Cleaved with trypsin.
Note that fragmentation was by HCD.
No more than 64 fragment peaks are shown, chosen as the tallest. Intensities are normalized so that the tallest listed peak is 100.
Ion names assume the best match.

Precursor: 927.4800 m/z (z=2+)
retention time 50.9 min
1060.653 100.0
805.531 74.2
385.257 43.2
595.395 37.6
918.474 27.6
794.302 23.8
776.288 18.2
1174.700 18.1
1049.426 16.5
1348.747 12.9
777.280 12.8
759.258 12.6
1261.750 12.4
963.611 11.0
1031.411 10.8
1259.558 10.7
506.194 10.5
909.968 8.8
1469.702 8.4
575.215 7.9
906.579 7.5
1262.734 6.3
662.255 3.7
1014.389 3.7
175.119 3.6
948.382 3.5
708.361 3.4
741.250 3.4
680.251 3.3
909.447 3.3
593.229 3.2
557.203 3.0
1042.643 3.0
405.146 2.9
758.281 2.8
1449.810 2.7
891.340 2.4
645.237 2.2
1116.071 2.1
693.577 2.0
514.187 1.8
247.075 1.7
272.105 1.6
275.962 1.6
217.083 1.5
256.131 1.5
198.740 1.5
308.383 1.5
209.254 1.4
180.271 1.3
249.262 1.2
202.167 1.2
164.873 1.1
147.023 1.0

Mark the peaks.
175.12: y1, 217.08: int. N(+0.98)T, 247.08: int. MN(+0.98), 256.13: int. PGT, 272.11: b3-H2O, 385.26: y3, 405.15: b4, 506.19: b5, 575.22: b6-H2O, 593.23: b6, 595.40: y5, 662.26: b7-H2O, 680.25: b7, 776.29: b8-H2O, 777.28: b8-NH3, 794.30: b8, 805.53: y7, 906.58: y8, 918.47: prec-H2O++, 948.38: b10, 963.61: y9, 1031.41: b11-H2O, 1042.64: y10-H2O, 1049.43: b11, 1060.65: y10, 1174.70: y11, 1259.56: b13, 1348.75: y13, 1449.81: y14, 1469.70: b15

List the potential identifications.
ASMN(+0.98)TSSNPGTPLPLPLR
Certainty: 0.99
Other candidates: none in contention

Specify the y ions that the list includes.
y1, y3, y5, y7, y8, y9, y10, y11, y13 and y14.

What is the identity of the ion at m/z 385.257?
Ion y3 is the peak at m/z 385.257: the last 3 residues (PLR), charge 1+.

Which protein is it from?
Volume-regulated anion channel subunit LRRC8B (LRRC8B, Q6P9F7), residues 75 to 92.